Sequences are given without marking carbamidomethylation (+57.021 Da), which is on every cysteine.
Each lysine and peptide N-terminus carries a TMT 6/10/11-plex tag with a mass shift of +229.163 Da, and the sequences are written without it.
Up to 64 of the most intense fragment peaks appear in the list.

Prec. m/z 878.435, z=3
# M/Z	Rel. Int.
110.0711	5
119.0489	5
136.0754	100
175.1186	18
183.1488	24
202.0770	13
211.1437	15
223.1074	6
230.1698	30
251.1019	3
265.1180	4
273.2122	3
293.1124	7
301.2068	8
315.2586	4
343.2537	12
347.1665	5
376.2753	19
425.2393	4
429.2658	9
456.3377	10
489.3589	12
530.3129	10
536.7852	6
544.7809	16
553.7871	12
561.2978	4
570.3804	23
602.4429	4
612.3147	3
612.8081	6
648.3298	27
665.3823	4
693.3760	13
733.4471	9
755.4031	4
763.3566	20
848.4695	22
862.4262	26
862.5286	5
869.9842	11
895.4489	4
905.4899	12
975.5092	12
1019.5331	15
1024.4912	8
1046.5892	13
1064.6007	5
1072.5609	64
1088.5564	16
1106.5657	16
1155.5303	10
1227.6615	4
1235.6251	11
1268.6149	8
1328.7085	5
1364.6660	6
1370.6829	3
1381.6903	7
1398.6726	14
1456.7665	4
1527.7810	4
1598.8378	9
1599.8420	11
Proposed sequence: ILNYDGNSYEYPIVDSTIGDR, probability 0.99
Precursor neutral mass: 2632.283 Da | Cleavage: one end was not made by the enzyme | Order not fixed by the main ion series: T17-I18, G19-D20
Peaks accounted for:
- Imm-Y, 136.0754
- y1, 175.1186
- int(PI-28), 183.1488
- int(PI), 211.1437
- int(SY-28), 223.1074
- intact tag, 230.1698
- int(SY), 251.1019
- int(YE-28), 265.1180
- int(YE), 293.1124
- a1, 315.2586
- b1, 343.2537
- y3, 347.1665
- int(PIVD), 425.2393
- b2, 456.3377
- y10(2+), 536.7852
- y5, 561.2978
- b3, 570.3804
- y6, 648.3298
- b4, 733.4471
- y7, 763.3566
- b5, 848.4695
- y8, 862.4262
- b6, 905.4899
- y9, 975.5092
- b7, 1019.5331
- y10, 1072.5609
- b8-18, 1088.5564
- b8, 1106.5657
- y11, 1235.6251
- y12, 1364.6660
- a10, 1370.6829
- b10, 1398.6726

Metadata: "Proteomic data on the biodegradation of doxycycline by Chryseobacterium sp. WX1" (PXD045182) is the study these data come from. Sampled organism(s): Chryseobacterium sp. P567. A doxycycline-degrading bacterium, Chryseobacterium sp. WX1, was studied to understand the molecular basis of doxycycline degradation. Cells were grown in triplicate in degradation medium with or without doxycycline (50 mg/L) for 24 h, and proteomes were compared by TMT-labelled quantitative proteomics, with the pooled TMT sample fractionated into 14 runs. Conditions of this sample: strain: WX1; material: cells; time: 24 h; medium: doxycycline degradation medium. Protein cleavage by trypsin. Note that the data were acquired on Orbitrap Exploris 480 with HCD fragmentation.